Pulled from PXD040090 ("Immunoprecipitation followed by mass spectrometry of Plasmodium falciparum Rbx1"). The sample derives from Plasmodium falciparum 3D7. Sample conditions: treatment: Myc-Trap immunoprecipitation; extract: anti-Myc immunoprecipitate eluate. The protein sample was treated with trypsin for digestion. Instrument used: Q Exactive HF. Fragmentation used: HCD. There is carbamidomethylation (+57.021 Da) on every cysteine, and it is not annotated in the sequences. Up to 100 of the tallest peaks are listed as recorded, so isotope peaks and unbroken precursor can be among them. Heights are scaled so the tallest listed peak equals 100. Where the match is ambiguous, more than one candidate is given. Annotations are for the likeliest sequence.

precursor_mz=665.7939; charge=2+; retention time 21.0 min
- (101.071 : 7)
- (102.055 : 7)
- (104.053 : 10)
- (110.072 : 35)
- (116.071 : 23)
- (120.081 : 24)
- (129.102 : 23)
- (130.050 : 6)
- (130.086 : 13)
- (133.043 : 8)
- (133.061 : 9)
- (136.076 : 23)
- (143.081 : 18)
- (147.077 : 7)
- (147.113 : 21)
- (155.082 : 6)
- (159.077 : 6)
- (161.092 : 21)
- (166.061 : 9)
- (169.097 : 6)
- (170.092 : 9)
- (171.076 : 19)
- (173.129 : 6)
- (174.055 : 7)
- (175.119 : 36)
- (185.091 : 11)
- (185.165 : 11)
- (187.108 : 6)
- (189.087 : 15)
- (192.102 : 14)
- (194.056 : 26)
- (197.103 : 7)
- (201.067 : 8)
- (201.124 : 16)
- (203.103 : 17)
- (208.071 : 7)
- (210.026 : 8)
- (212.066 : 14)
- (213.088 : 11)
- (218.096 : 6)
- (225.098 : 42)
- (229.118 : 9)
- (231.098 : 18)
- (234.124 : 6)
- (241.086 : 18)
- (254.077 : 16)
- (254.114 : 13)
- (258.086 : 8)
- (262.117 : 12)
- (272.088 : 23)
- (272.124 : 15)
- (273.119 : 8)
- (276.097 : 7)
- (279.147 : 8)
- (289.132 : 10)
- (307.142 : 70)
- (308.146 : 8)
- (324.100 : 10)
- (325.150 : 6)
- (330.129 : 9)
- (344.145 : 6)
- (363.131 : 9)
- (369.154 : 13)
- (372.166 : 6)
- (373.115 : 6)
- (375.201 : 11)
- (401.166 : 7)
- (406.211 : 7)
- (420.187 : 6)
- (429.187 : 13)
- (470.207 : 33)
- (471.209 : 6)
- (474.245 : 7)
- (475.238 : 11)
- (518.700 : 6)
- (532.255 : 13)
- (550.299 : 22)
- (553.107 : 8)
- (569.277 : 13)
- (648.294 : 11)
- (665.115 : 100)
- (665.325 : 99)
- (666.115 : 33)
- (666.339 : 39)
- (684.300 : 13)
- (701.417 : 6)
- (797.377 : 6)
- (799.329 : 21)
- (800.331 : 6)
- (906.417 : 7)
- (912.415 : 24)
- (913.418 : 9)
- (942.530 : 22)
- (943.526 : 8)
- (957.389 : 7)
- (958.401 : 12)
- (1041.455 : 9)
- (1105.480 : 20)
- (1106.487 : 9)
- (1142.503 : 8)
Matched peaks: 102.055 imm E, 129.102 y1-H2O, 130.086 y1-NH3, 133.043 imm C(cam), 136.076 imm Y, 147.113 y1, 161.092 a2, 171.076 b2-H2O, 189.087 b2, 272.124 b3-H2O, 289.132 y2-H2O, 307.142 y2, 308.146 y2+i, 330.129 int(DDV), 344.145 int(LDD), 401.166 b4-H2O, 470.207 y3, 471.209 y3+i, 569.277 y4, 684.300 y5, 799.329 y6, 800.331 y6+i, 912.415 y7, 913.418 y7+i, 1041.455 y8, 1142.503 y9
What it could be:
* STTELDDVYCK (firm)
Elemental formula: C55H87N13O23S | Monoisotopic mass: 1329.5758 Da | Error: -2.0 ppm | Share of listed intensity explained: 27% | Backbone bonds with an ion: 9 of 10 | Source protein: Serine/threonine protein kinase VPS15, putative (PF3D7_0823000, Q8IB64) | Protein positions: 12-22 | Protein's organism: Plasmodium falciparum | Observed mass: 1329.573 Da | Order not shown by the fragments: S1-T2